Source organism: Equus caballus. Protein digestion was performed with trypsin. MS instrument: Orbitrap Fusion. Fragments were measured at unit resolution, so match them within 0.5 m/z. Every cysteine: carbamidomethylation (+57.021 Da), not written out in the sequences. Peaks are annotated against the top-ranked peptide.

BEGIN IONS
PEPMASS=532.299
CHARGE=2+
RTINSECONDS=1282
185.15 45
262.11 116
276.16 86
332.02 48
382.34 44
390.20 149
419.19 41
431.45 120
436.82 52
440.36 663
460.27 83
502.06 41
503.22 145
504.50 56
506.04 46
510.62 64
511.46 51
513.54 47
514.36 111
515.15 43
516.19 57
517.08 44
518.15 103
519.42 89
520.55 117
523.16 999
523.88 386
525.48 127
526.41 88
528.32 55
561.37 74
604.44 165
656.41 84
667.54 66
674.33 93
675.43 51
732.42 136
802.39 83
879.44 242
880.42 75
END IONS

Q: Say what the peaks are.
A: 262.11 y2 +SR, 390.20 y3 +Q, 503.22 y4 +I, 604.44 y5 +T, 732.42 y6 +Q, 879.44 y7 +F, 440.36 y7^2, 185.15 b2 +AI, 460.27 b4 +FQ, 561.37 b5 +T, 674.33 b6 +I, 802.39 b7 +Q, 431.45 y7-H2O^2, 656.41 b6-H2O, 523.16 parent-H2O^2, 675.43 b6 isotope, 880.42 y7 isotope

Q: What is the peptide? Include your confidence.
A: AIFQTIQSR
P(correct): 99%
Other contenders: none

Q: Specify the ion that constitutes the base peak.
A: m/z 523.16 is identified as parent-H2O^2, representing the whole peptide after loss of water.

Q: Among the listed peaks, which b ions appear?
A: b2, b4, b5, b6 and b7.

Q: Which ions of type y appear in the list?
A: y2, y3, y4, y5, y6 and y7.